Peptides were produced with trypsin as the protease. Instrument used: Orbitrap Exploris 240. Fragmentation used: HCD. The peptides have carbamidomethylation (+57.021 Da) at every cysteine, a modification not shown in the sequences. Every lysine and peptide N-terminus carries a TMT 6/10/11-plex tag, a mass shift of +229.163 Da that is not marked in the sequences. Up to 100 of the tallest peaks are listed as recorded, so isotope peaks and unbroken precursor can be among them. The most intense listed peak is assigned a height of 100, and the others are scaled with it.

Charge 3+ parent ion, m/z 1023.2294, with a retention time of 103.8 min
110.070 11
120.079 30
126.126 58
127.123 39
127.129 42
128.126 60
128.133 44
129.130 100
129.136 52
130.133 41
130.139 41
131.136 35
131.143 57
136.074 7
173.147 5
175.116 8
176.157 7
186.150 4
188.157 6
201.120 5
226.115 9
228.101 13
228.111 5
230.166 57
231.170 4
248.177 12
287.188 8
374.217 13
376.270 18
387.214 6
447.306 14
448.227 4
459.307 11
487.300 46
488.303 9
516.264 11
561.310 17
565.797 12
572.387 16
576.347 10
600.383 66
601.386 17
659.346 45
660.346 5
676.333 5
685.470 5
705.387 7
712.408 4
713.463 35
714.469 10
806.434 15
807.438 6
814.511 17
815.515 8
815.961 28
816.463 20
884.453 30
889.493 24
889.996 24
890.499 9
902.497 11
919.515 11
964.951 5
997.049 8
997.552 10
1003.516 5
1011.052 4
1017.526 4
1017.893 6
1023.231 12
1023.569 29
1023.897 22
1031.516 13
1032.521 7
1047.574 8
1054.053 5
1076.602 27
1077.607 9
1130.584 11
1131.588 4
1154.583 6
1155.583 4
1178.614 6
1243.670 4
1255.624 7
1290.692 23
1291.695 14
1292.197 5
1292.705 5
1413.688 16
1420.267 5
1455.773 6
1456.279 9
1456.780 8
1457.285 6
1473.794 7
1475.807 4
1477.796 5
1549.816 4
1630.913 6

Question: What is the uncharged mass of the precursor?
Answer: Neutral mass: 3066.666 Da; formula: (m/z − 1.00728) × 3.

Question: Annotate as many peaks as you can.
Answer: imm F 120.079, reporter 126.126, reporter 127.123, reporter 127.129, reporter 128.126, reporter 128.133, reporter 129.130, reporter 129.136, reporter 130.133, reporter 130.139, reporter 131.136, reporter 131.143, internal SL 201.120, cleaved tag 230.166, cleaved tag 13C 231.170, b1 287.188, b2 374.217, y1 376.270, y2 447.306, a3 459.307, b3 487.300, b3 13C 488.303, a4 572.387, y3 576.347, b4 600.383, b4 13C 601.386, a5 685.470, y4 705.387, internal PKEQ 712.408, b5 713.463, b5 13C 714.469, y5 806.434, y5 13C 807.438, b6 814.511, b6 13C 815.515, y10^2 815.961, y10^2 13C 816.463, y11^2 889.493, y11^2 13C 889.996, y11^2 13C2 890.499, y6-NH3 902.497, y6 919.515, b14^2 1011.052, precursor^3 1023.231, precursor^3 13C 1023.569, precursor^3 13C2 1023.897, y7 1047.574, y14^2 1054.053, b8 1076.602, b8 13C 1077.607, b10 1290.692, b10 13C 1291.695, b10 13C2 1292.705, y10 1630.913

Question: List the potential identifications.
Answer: GSLIITFDVDFPKEQLTEEAK
Match probability: 0.99
Probable second peptide in the scan: LNSDPQFVLAQNVGTTHDLLDICLR, charge 3, m/z 1023.53; its peaks: y1 175.116, y3 448.227, y4 561.310, b4 659.346, y5 676.333, b6 884.453, y8 1017.526, b7 1031.516, b8 1130.584, y9 1154.583, b9 1243.670, y10 1255.624, y12 1413.688